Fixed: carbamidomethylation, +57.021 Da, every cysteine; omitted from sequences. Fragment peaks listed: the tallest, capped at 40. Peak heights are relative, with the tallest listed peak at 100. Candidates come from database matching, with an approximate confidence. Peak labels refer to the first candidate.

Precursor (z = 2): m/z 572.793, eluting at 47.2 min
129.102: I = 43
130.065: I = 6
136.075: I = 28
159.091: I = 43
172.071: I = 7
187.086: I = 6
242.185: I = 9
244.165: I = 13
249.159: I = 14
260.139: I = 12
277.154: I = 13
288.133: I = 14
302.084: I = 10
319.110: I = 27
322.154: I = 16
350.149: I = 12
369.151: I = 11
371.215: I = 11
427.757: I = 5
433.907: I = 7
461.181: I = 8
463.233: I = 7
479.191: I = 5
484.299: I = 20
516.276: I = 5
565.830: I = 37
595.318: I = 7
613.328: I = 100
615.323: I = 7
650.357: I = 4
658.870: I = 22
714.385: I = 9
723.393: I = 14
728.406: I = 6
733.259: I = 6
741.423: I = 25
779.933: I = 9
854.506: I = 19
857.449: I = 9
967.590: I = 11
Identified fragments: 615.323 y6, 728.406 y7 +L, 857.449 y8 +E, 288.133 b2 +TW, 129.102 y1-H2O, 260.139 a2, 159.091 W immonium
What it could be:
1. TWELGPGWAK, 0.90
Intensity explained: 21%
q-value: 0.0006
Taxon: Mycolicibacterium smegmatis
Order taken from the database: T1-W2, G5-K10

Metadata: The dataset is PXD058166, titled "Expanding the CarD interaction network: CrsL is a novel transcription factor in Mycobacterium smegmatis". Sample origin: Mycolicibacterium smegmatis. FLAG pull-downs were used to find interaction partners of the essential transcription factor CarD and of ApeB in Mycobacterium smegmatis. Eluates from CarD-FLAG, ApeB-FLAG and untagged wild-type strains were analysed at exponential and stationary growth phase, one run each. Recorded for this sample: material: cells; genotype: CarD-FLAG; treatment: anhydrotetracycline induction; dose: 1 ng/mL anhydrotetracycline; time: exponential phase (6 h); medium: Middlebrook 7H9 with 0.2% glycerol and 0.05% Tween 80; extract: anti-FLAG immunoprecipitation eluate. Protein digestion was performed with trypsin. Fragmentation: HCD; instrument: Orbitrap Fusion Lumos.